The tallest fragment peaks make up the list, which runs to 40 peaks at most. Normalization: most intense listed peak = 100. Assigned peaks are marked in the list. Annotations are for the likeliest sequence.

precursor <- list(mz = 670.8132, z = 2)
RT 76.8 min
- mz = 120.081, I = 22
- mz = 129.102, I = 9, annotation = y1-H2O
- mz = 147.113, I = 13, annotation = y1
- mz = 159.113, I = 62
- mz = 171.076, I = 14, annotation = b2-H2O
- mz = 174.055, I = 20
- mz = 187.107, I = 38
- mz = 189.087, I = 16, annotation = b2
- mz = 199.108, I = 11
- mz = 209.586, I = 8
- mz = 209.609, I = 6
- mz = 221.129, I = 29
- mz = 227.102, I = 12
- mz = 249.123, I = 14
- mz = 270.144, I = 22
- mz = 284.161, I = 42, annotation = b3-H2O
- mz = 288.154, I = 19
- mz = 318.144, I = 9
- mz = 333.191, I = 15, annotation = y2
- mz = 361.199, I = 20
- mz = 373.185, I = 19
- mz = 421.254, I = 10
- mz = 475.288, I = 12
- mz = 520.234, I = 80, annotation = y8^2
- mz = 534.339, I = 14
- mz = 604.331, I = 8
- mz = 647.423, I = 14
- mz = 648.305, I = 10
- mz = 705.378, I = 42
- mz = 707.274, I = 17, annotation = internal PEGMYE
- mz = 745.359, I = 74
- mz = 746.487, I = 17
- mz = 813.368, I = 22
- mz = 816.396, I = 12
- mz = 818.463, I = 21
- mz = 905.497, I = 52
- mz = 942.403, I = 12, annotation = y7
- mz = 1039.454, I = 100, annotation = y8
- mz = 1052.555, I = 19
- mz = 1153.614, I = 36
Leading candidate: STIPEGMYEWK
Reliability: 99%
Close rivals: none close
Precursor mass error: +0.0 ppm
Explained intensity: 32%
Cleavages seen: 5 of 10
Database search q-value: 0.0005
Protein's organism: Liquorilactobacillus hordei
Measured neutral mass: 1339.612 Da
Order not fixed by the main ion series: S1-T2, E5-E9
Probably co-isolated: SVTFSITESQLK (2+), giving b2 at 187.107, b3 at 288.154, y4 at 475.288, y5 at 604.331, y6 at 705.378, y7 at 818.463, y8 at 905.497, y9 at 1052.555, y10 at 1153.614

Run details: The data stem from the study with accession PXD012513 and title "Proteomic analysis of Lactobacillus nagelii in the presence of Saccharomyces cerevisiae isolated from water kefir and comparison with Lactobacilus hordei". The sample: organism: Liquorilactobacillus hordei; strain: TMW 1.1822; material: whole culture cells; treatment: none (single culture); time: 10 hour; medium: water kefir medium. Peptides were produced with trypsin as the protease. The instrument was Q Exactive HF, and the fragmentation method was HCD.